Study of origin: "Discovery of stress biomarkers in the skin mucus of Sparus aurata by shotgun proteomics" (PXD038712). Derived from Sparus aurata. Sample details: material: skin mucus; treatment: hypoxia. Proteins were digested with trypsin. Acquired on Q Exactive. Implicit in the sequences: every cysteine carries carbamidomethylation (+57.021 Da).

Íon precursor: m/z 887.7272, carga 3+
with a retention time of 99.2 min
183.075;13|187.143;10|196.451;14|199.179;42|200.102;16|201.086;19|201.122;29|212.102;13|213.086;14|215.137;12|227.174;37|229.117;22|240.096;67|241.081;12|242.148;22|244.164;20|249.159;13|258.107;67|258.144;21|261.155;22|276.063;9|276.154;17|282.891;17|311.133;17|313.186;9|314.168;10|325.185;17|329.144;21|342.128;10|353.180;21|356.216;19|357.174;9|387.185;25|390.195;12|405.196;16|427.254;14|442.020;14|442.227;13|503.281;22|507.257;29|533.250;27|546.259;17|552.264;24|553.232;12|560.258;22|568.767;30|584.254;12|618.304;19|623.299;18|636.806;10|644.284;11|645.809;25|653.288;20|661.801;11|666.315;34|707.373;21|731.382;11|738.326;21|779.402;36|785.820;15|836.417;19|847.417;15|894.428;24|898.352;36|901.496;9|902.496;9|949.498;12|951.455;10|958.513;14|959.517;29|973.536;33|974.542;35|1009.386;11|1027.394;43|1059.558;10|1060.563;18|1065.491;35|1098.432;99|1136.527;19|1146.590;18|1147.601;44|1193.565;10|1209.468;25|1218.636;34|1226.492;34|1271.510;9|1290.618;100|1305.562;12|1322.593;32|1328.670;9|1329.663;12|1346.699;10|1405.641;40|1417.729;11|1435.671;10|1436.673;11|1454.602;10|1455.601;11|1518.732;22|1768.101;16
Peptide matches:
* AENTHILDGNAADLQAECDAFEEK, 0.99
PTMs: only the fixed ones
Elemental formula: C110H169N31O44S
Theoretical neutral mass: 2660.1660 Da
Bond coverage: 19 of 23
Protein: Glucosamine-6-phosphate isomerase (GNPDA1, A0A671WXN5)
Residues: 101-124
Taxon: Sparus aurata
Precursor neutral mass: 2660.160 Da
Order not shown by the fragments: A1-E2, N3-H5, E23-K24
Fragment annotation: y(2) 276.154 | y(3) 405.196 | y(4) 552.264 | y(5) 623.299 | y(6) 738.326 | y(7) 898.352 | y(8) 1027.394 | y(9) 1098.432 | y(10) 1226.492 | y(12) 1454.602 | b(2) 201.086 | b(5) 553.232 | b(6) 666.315 | b(7) 779.402 | b(8) 894.428 | b(9) 951.455 | b(10) 1065.491 | b(10)²⁺ 533.250 | b(11) 1136.527 | b(11)²⁺ 568.767 | b(13) 1322.593 | b(13)²⁺ 661.801 | b(14) 1435.671 | y(2)-H2O 258.144 | y(3)-H2O 387.185 | y(8)-H2O 1009.386 | y(10)-NH3 1209.468 | b(2)-H2O 183.075 | b(11)-NH3²⁺ 560.258 | b(13)-NH3 1305.562 | b(13)-NH3²⁺ 653.288 | internal AAD 258.107 | internal QAE-H2O 311.133 | internal LQA 313.186 | internal QAE 329.144 | internal DLQ 357.174 | internal LQAE 442.227 | b(14) isotope 1436.673 | y(12) isotope 1455.601